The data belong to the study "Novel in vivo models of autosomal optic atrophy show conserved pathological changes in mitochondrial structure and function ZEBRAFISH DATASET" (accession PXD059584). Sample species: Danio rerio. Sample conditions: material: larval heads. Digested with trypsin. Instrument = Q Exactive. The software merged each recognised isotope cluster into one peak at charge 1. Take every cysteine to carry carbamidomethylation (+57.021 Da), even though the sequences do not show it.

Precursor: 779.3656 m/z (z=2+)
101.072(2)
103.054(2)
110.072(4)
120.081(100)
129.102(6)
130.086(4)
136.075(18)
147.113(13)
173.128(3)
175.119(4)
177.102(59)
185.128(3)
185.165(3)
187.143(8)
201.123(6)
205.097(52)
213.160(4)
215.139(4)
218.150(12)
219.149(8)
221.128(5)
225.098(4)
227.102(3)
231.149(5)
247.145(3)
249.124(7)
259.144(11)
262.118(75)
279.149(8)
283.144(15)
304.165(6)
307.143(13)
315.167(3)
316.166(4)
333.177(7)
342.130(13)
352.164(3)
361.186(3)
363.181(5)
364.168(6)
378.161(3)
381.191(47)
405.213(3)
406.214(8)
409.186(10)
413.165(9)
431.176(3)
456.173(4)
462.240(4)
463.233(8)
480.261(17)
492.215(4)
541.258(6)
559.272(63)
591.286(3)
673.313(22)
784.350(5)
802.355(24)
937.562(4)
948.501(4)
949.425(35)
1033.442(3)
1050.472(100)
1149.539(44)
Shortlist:
1. GFGFVTFENPEDAK (firm)
Modifications: none; Elemental formula: C72H100N16O23; Calculated monoisotopic mass: 1556.7147 Da; Precursor error: +1.2 ppm; Matched intensity: 80%; Species: Danio rerio; Precursor neutral mass: 1556.717 Da; Residues whose order the peaks leave open: G1-F2, P10-E11
Interpreted peaks: 1050.472 (y9); 120.081 (imm. F); 262.118 (b3); 559.272 (y5); 177.102 (a2); 205.097 (b2); 381.191 (a4); 1149.539 (y10); 949.425 (y8); 802.355 (y7); 673.313 (y6); 342.130 (int PED); 147.113 (y1); 218.150 (y2); 409.186 (b4); 413.165 (int PEDA); 219.149 (int FV-CO); 249.124 (int TF); 333.177 (y3); 129.102 (y1-H2O); 304.165 (int GFV); 201.123 (y2-NH3); 541.258 (y5-H2O); 784.350 (y7-H2O); 221.128 (int TF-CO); 456.173 (int NPED); 130.086 (y1-NH3); 227.102 (int PE); 1033.442 (y9-NH3); 352.164 (int FGF); 247.145 (int FV); 591.286 (b6-H2O); 315.167 (y3-H2O); 405.213 (int GFVT)